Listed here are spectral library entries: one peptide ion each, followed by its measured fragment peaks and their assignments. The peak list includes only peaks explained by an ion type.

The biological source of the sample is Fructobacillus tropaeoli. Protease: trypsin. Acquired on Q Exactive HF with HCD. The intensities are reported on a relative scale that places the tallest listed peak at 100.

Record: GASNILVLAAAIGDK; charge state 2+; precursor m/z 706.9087
60.045	5	immonium S
72.081	41	immonium V
84.081	7	immonium K-NH3
86.097	100	immonium L/I
87.056	8	immonium N
101.072	16	a2
129.066	22	b2
129.102	16	y1-H2O
130.087	6	y1-NH3
147.113	16	y1
171.113	11	int. IG
198.088	5	b3-H2O
200.139	8	int. NI-CO
202.082	21	int. SN
216.098	10	b3
228.135	11	int. NI
256.166	6	int. LAA
312.129	14	b4-H2O
313.114	6	b4-NH3
315.165	10	int. SNI
319.161	23	y3
327.203	10	int. LAAA
330.141	10	b4
355.233	6	int. VLAA
397.278	5	int. LVLA
415.231	17	a5
425.214	6	b5-H2O
426.199	23	b5-NH3
432.245	20	y4
440.286	6	int. NILV
443.224	26	b5
503.281	11	y5
539.276	6	b6-NH3
556.310	5	b6
574.321	16	y6
645.352	18	y7
758.447	20	y8
857.506	7	y9
Assignment confidence: 0.99